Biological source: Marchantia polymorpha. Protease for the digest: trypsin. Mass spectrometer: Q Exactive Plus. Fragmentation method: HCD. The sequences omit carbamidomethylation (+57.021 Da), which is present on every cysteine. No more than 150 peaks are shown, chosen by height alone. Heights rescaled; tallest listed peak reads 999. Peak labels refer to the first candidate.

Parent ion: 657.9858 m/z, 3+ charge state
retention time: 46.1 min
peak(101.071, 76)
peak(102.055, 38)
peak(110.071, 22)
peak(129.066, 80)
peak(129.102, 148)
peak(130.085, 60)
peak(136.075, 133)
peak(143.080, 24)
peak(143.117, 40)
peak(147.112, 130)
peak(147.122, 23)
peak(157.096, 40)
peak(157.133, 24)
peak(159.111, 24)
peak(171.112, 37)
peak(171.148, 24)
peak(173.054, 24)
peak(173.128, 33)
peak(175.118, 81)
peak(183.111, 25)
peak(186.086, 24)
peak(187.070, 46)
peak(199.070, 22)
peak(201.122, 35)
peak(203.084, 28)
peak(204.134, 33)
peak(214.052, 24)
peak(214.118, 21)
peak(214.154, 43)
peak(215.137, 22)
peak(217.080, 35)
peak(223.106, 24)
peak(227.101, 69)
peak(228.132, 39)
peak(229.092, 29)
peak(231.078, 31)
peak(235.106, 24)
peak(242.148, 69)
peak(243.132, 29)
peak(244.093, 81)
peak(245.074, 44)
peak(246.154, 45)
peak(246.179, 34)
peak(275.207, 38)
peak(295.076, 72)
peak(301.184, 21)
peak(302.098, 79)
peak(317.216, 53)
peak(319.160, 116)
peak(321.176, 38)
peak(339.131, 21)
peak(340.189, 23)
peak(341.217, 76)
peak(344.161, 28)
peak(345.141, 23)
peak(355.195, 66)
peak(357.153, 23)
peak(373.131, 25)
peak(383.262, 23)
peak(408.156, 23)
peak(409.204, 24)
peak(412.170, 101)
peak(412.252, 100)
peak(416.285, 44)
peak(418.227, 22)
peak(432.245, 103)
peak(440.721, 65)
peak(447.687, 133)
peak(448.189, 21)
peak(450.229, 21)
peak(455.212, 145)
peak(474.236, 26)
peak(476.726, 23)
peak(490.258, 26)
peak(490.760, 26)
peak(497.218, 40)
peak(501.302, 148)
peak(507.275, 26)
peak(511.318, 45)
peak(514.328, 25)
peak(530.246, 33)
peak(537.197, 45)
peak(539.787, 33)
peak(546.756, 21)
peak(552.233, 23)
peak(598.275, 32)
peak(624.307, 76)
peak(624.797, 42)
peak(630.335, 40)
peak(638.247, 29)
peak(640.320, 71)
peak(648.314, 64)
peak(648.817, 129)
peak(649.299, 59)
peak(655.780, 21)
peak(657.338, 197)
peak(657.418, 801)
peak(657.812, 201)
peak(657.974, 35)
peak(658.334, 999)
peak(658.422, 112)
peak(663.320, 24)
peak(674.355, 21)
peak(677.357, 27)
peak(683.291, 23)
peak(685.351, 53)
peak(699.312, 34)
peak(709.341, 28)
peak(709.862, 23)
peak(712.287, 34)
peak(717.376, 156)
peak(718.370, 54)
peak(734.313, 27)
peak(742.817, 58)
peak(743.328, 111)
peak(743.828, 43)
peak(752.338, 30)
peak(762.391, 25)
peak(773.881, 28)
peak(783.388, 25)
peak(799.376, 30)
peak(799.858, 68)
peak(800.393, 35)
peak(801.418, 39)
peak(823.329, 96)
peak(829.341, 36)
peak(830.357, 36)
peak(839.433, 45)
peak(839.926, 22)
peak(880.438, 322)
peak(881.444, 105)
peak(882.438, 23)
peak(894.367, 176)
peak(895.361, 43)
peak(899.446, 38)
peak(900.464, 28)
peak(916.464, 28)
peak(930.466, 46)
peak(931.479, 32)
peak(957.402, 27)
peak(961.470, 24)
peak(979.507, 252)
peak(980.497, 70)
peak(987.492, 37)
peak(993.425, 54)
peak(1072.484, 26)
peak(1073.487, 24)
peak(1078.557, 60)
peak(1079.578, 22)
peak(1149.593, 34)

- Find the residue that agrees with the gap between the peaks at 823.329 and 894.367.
  A residue mass of 71.037, that of alanine (A), matches the observed gap of 71.038.

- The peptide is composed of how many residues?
  It has 17 residues.

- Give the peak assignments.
  imm Q: 101.071
imm E: 102.055
y1-H2O: 129.102
y1-NH3: 130.085
imm Y: 136.075
y1: 147.112
b2-CH4SO: 231.078
y4-H2O^2: 242.148
y2: 275.207
b2: 295.076
b3-CH4SO: 344.161
int PEK: 355.195
b3: 408.156
y7^2: 440.721
y8^2: 490.258
y8^2+i: 490.760
y4: 501.302
b4: 537.197
y9^2: 539.787
y5: 630.335
b5: 638.247
y13-NH3^2: 709.862
y6: 717.376
y13^2: 718.370
y14-H2O^2: 773.881
b7: 823.329
y15^2: 839.433
y7: 880.438
y7+i: 881.444
b8: 894.367
y8: 979.507
b9: 993.425
y9: 1078.557
y10: 1149.593

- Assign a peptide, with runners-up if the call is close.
  M(+15.99)M(+15.99)LETGQAVVYSEPEKK
Confidence in the match: 0.99

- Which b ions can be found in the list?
  b2, b3, b4, b5, b7, b8 and b9.

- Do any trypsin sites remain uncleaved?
  1, C-terminal to K16.

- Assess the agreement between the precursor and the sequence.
  Using the theoretical m/z of 657.9849, one obtains an error of +1.3 ppm.

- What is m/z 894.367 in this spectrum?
  It is b8 at m/z 894.367: the first 8 residues (MMLETGQA), charge 1+.